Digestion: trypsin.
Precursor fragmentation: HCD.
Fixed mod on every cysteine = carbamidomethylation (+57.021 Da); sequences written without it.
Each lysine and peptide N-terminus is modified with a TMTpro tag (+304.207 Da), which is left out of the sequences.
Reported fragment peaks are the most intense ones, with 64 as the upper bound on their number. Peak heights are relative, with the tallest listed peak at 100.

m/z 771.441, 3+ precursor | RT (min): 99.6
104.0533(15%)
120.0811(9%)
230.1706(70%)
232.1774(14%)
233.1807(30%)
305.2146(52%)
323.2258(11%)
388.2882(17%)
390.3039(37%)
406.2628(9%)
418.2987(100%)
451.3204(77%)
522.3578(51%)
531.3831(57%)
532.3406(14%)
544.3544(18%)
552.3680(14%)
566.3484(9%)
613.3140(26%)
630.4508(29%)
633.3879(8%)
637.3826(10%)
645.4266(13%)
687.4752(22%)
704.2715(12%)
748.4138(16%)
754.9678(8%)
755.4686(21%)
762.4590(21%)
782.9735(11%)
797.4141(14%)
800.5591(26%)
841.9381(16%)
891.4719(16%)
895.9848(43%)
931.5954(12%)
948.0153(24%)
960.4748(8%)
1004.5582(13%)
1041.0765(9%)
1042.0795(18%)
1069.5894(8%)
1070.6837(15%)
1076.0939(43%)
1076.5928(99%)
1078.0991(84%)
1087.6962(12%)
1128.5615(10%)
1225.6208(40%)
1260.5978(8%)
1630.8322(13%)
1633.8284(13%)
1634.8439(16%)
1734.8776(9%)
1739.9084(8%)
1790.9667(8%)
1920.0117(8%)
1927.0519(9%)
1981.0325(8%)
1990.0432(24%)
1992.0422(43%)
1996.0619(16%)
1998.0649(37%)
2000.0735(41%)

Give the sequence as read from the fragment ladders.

Precursor m/z = 771.441, charge = 3+, neutral mass = 2311.301 Da.

y series | from C-terminus | start H2O + H+ (19.018):
y1 451.3204: +432.3026 = K(+304.21)
y2 522.3578: +71.0374 = A
y3 637.3826: +115.0248 = D
y4 797.4141: +160.0315 = C(+57.02)
y5 960.4748: +163.0607 = Y
y7 1128.5615: +168.0867 = possibly A + P
y8 1225.6208: +97.0593 = P
Last y ion to MH+: 1086.69 = a gap (residues unknown)

From the N-terminus, the b series, with one proton (1.007) as its origin:
b1 418.2987: +417.2914 = L/I with the terminal +304.21
b2 531.3831: +113.0844 = L/I
b3 630.4508: +99.0677 = V
b4 687.4752: +57.0244 = G
b5 800.5591: +113.0839 = L/I
b6 931.5954: +131.0363 = M
b7 1087.6962: +156.1008 = R
b 1790.9667: +703.2705 = a gap (residues unknown)
The whole peptide (MH+ - H2O) lies 503.33 above the last b ion, matching possibly A + K(+304.21)

Putting the steps together: LLVGLMRP{168.0867}YCDAK. This is not a full sequence. Mass does not tell L from I, so L stands for either.

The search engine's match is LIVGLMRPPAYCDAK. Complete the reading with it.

168.0867 Da is PA, whose residues add up to 168.090.
Whole peptide: calculated 2311.304 Da, measured 2311.301.

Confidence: almost certain, 99%
Peak labels: 104.0533 is imm(M) | 305.2146 is intact tag | 390.3039 is a1 | 418.2987 is b1 | 451.3204 is y1 | 522.3578 is y2 | 531.3831 is b2 | 544.3544 is b7^2+ | 613.3140 is y8^2+ | 630.4508 is b3 | 637.3826 is y3 | 687.4752 is b4 | 704.2715 is int(PPAYCD) | 797.4141 is y4 | 800.5591 is b5 | 841.9381 is y12^2+ | 891.4719 is y13^2+ | 895.9848 is b13^2+ | 931.5954 is b6 | 948.0153 is y14^2+ | 960.4748 is y5 | 1087.6962 is b7 | 1128.5615 is y7 | 1225.6208 is y8 | 1790.9667 is b13